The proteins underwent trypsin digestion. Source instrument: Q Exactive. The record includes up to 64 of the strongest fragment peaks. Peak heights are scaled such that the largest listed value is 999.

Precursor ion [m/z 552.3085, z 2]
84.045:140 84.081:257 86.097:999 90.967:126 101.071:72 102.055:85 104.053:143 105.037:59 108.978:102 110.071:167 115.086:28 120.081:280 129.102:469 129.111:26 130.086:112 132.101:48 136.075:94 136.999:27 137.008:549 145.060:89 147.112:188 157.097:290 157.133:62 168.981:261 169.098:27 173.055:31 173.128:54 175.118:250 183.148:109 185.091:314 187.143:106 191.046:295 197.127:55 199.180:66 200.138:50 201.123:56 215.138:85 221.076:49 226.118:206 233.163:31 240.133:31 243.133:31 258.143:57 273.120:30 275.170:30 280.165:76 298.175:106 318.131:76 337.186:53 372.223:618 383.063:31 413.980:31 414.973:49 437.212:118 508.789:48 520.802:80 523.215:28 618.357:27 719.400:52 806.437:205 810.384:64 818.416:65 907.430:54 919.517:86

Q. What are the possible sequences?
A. SPLSTFVPQK - very high

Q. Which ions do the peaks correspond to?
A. y(1) = 147.112; y(2) = 275.170; y(3) = 372.223; y(5) = 618.357; y(6) = 719.400; y(7) = 806.437; y(8) = 919.517; y(9)^2 = 508.789; b(2) = 185.091; b(3) = 298.175; y(1)-H2O = 129.102; y(1)-NH3 = 130.086; y(2)-NH3 = 258.143; b(3)-H2O = 280.165; a(2) = 157.097; int. LS-CO = 173.128; int. VP = 197.127; int. LS = 201.123; int. PQ = 226.118; imm. Q-NH3 = 84.045; imm. K-NH3 = 84.081; imm. L/I = 86.097; imm. Q = 101.071; imm. F = 120.081

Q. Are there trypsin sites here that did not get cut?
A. None present.

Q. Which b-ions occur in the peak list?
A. b2 and b3.

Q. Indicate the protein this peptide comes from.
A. Protocadherin 9 (PCDH9, F6WDU9, Macaca mulatta), residues 1156 to 1165.

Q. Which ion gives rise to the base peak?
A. The ion imm. L/I gives the peak at m/z 86.097; it corresponds to the immonium ion of leucine or isoleucine.